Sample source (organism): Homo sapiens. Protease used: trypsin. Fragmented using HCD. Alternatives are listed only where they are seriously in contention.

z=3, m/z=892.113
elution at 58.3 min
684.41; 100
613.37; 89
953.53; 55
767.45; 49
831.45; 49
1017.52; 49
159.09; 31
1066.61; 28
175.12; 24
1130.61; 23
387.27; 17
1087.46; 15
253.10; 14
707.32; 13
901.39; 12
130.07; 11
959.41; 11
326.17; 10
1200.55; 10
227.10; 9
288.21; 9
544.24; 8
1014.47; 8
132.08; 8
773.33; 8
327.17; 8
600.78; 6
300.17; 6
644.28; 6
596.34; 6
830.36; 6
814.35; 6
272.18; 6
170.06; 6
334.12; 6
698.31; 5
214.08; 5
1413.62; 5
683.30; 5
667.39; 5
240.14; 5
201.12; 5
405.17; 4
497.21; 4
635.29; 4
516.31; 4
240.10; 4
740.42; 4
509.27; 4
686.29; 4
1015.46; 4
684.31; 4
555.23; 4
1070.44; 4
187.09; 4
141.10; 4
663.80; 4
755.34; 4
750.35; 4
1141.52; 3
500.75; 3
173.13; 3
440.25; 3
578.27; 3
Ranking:
1. WSGSHQFEQLSGSILWM(ox)APEVIR (confidence 99%)
Formula: C121H180N32O35S | Intensity explained: 82% | Cleavages seen: 15 of 22 | Organism: Homo sapiens | Precursor neutral mass: 2673.317 Da
Labelled peaks: 684.41 -> y6+, 613.37 -> y5+, 953.53 -> y8-CH4SO+, 767.45 -> y7-CH4SO+, 831.45 -> y7+, 1017.52 -> y8+, 159.09 -> imm W, 1066.61 -> y9-CH4SO+, 175.12 -> y1+, 1130.61 -> y9+, 387.27 -> y3+, 1087.46 -> b9+, 707.32 -> b13-H2O++, 959.41 -> b8+, 326.17 -> internal PEV, 1200.55 -> b10+, 227.10 -> internal PE, 288.21 -> y2+, 544.24 -> b9++, 600.78 -> b10++, 300.17 -> internal LW, 596.34 -> y5-NH3+, 830.36 -> b7+, 272.18 -> internal LW-CO, 334.12 -> internal WM(ox), 1413.62 -> b13-H2O+, 683.30 -> b6+, 667.39 -> y6-NH3+, 201.12 -> internal LS, 635.29 -> b11-H2O++, 516.31 -> y4+, 509.27 -> y8++, 555.23 -> b5+, 1070.44 -> b9-NH3+, 663.80 -> b12-H2O++, 500.75 -> y8-NH3++, 173.13 -> internal LS-CO